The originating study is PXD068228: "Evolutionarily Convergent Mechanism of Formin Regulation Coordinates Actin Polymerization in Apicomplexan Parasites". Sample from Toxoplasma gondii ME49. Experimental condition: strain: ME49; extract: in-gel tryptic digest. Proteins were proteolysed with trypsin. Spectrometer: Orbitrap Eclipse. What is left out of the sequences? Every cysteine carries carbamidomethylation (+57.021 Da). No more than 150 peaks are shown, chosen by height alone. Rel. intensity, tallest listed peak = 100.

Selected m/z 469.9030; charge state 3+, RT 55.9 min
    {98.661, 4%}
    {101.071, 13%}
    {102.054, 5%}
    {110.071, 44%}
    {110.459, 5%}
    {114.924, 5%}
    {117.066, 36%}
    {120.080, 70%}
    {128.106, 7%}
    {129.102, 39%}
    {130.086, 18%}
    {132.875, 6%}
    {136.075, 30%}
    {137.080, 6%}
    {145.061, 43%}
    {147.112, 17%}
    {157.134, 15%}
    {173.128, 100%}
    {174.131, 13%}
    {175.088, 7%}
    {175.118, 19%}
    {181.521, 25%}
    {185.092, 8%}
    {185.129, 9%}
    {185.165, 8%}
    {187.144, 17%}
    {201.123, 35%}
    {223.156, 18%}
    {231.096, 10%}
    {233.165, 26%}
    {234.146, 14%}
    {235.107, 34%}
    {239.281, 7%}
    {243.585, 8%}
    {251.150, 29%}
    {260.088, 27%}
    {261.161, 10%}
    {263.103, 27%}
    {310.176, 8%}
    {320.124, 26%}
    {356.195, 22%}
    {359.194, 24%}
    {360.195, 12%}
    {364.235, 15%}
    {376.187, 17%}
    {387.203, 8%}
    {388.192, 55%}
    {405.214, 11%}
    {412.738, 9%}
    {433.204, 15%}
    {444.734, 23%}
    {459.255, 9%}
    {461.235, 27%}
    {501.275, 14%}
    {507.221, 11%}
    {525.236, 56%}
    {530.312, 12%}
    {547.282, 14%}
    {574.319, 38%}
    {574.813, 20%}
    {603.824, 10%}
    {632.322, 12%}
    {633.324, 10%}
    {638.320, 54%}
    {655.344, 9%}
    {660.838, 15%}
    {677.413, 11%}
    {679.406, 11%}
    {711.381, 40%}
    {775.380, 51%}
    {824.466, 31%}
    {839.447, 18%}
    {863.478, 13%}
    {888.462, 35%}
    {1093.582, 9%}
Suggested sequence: SGDFILHIGSM(+15.99)SK [0.99]
Mods: oxidation on M11; Elemental formula: C61H98N16O20S; Intensity explained: 55%; Cleavages seen: 10 of 12; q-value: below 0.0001; Measured neutral mass: 1406.687 Da; Order taken from the database: G9-M11
Peak labels:
  120.080 immonium F
  525.236 y5
  388.192 y7^2
  638.320 y6
  775.380 y7
  110.071 immonium H
  145.061 b2
  711.381 y7-CH4SO
  129.102 y1-H2O
  574.319 y6-CH4SO
  117.066 a2
  888.462 y8
  824.466 y8-CH4SO
  260.088 b3
  461.235 y5-CH4SO
  320.124 internal GDF
  444.734 y8^2
  356.195 y7-CH4SO^2
  574.813 y10^2
  130.086 y1-NH3
  147.112 y1
  376.187 internal DFI
  364.235 internal ILH
  660.838 y12^2
  501.275 y9^2
  234.146 y2
  632.322 y11^2
  507.221 y5-H2O
  412.738 y8-CH4SO^2